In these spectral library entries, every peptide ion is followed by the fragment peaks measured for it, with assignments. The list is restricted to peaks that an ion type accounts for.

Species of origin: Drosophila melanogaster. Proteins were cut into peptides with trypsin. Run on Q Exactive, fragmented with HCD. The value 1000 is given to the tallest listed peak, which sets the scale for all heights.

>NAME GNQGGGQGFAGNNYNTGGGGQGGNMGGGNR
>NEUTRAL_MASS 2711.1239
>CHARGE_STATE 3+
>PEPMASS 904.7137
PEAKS
101.0713	209 [imm Q]
115.0505	72 [int(GG)]
120.0810	73 [imm F]
136.0757	293 [imm Y]
172.0714	211 [b2]
175.1188	230 [y1]
216.0988	115 [int(NT)]
229.0922	95 [int(NN)]
243.1085	143 [int(NQ)]
278.1122	78 [int(NY)]
283.1035	177 [b3-NH3]
300.1299	244 [b3]
340.1248	193 [b4-NH3]
346.1828	92 [y3]
357.1514	155 [b4]
397.1443	100 [b5-NH3]
403.2059	167 [y4]
414.1738	68 [b5]
460.2260	689 [y5]
582.2285	115 [b7-NH3]
591.2664	271 [y6]
705.3087	194 [y7]
762.3322	283 [y8]
802.3291	105 [y9-NH3]
819.3519	1000 [y9]
930.3811	99 [y10-NH3]
947.4092	164 [y10]
1004.4357	216 [y11]
1061.4513	203 [y12]
1118.4725	292 [y13]
1158.4675	93 [y14-NH3]
1175.4934	543 [y14]
1276.5432	253 [y15]
1373.5696	132 [y16-NH3]
1390.5896	229 [y16]
Match probability: 99%

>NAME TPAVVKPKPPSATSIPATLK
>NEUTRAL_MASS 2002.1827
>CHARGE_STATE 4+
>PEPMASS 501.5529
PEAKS
129.1024	477 [y1-H2O]
130.0862	140 [y1-NH3]
147.1125	255 [y1]
171.1127	349 [a2]
199.1089	181 [b2]
252.1333	157 [b3-H2O]
260.1957	143 [y2]
265.1702	381 [y5++]
268.1653	148 [int(PAV)]
270.1445	626 [b3]
341.2173	158 [a4]
369.2130	244 [b4]
383.2272	103 [int(IPAT)]
432.2812	136 [y4]
468.2812	105 [b5]
511.3206	70 [y5-H2O]
529.3343	1000 [y5]
672.3848	106 [b14-H2O++]
681.3965	80 [b14++]
729.4504	109 [y7]
Match probability: 99%

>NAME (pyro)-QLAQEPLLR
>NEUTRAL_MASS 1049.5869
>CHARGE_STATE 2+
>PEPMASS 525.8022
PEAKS
101.0713	151 [imm Q]
102.0554	53 [imm E]
158.0922	45 [y1-NH3]
175.1189	305 [y1]
183.1496	41 [int(PL-CO)]
197.1286	163 [a2]
200.1028	269 [int(AQ)]
211.1443	64 [int(PL)]
225.1232	50 [b2]
240.0983	53 [int(QE-H2O)]
249.6735	104 [y4++]
258.1083	83 [int(QE)]
268.1655	90 [a3]
271.1760	62 [y2-NH3]
288.2029	88 [y2]
296.1609	129 [b3]
313.1880	116 [int(LAQ)]
329.1461	48 [int(AQE)]
369.2193	90 [y6-H2O++]
401.2853	58 [y3]
424.2173	49 [b4]
481.3116	65 [y4-NH3]
498.3397	1000 [y4]
553.2621	41 [b5]
609.3716	78 [y5-H2O]
627.3820	360 [y5]
738.4189	204 [y6-NH3]
755.4453	138 [y6]
826.4788	42 [y7]
Match probability: 99%

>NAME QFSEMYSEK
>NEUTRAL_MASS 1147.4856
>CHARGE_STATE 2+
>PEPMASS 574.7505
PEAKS
101.0713	319 [a1]
102.0553	367 [imm E]
104.0531	289 [imm M]
120.0809	913 [imm F]
129.1023	986 [y1-H2O]
130.0863	571 [y1-NH3]
136.0757	1000 [imm Y]
147.1127	862 [y1]
189.0871	240 [int(SE-CO)]
199.0712	240 [int(SE-H2O)]
217.0816	498 [int(SE)]
248.1387	405 [a2]
258.1225	152 [b2-H2O]
258.1450	324 [y2-H2O]
259.1066	159 [b2-NH3]
276.1577	169 [y2]
346.1388	194 [b3-NH3]
348.1220	167 [int(SEM)]
363.1870	729 [y3]
474.2003	189 [b4-H2O]
475.1858	127 [b4-NH3]
526.2500	544 [y4]
565.7448	426 [parent-H2O++]
605.2366	240 [b5-H2O]
657.2904	542 [y5]
786.3317	164 [y6]
855.3375	116 [b7-H2O]
Match probability: 99%

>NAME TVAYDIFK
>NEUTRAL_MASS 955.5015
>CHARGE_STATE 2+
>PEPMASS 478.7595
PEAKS
120.0809	142 [imm F]
129.1022	152 [y1-H2O]
130.0862	58 [y1-NH3]
136.0757	107 [imm Y]
143.1178	21 [int(VA-CO)]
147.1127	113 [y1]
171.1126	12 [int(VA)]
173.1283	1000 [a2]
183.1125	34 [b2-H2O]
201.1232	203 [b2]
207.1125	106 [int(AY-CO)]
229.1163	20 [int(DI)]
233.1647	19 [int(IF-CO)]
235.1074	75 [int(AY)]
261.1592	11 [int(IF)]
272.1584	13 [b3]
279.0965	45 [int(YD)]
294.1809	192 [y2]
350.1342	320 [int(AYD)]
376.1880	11 [int(DIF)]
392.1781	23 [int(YDI)]
407.2662	57 [y3]
419.2238	20 [y7-H2O++]
435.2232	59 [b4]
463.2193	48 [int(AYDI)]
522.2924	53 [y4]
667.3385	17 [y5-H2O]
685.3553	43 [y5]
756.3915	226 [y6]
855.4598	16 [y7]
Match probability: 99%